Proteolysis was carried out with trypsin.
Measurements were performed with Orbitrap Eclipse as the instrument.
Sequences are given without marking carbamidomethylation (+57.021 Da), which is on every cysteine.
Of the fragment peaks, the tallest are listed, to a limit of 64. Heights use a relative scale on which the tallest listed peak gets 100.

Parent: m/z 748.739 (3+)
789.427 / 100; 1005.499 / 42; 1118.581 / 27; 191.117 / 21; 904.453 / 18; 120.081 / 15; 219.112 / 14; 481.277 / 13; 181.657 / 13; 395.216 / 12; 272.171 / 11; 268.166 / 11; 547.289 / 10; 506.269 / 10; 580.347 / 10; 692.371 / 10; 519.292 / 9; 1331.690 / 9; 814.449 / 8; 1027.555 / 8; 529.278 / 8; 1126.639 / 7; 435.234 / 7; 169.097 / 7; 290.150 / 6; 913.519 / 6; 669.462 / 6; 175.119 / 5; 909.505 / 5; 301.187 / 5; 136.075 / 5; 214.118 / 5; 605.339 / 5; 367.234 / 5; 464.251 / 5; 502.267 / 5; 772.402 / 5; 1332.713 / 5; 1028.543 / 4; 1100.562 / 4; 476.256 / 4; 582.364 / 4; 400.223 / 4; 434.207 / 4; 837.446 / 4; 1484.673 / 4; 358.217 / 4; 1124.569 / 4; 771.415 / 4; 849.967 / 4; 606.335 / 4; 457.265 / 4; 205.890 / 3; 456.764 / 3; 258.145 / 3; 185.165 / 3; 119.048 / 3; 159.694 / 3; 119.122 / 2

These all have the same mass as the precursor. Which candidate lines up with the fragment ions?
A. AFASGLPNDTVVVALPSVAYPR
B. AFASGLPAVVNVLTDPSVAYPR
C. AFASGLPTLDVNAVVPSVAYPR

B
Count the b and y ions that match: 12 for A, 19 for B and 12 for C.

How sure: 99%
Fragment matches: 120.081 (imm(F)), 136.075 (imm(Y)), 169.097 (int(PA)), 175.119 (y1), 191.117 (a2), 214.118 (int(VN)), 219.112 (b2), 258.145 (int(SGL)), 268.166 (int(GLP)), 272.171 (y2), 290.150 (b3), 367.234 (int(PAVV)), 395.216 (y7++), 434.207 (b5), 435.234 (y3), 481.277 (int(PAVVN)), 506.269 (y4), 519.292 (a6), 529.278 (b6-H2O), 547.289 (b6), 580.347 (int(PAVVNV)), 605.339 (y5), 692.371 (y6), 771.415 (y7-H2O), 772.402 (y7-NH3), 789.427 (y7), 814.449 (b9), 904.453 (y8), 913.519 (b10), 1005.499 (y9), 1027.555 (b11), 1100.562 (y10-H2O), 1118.581 (y10), 1331.690 (y12)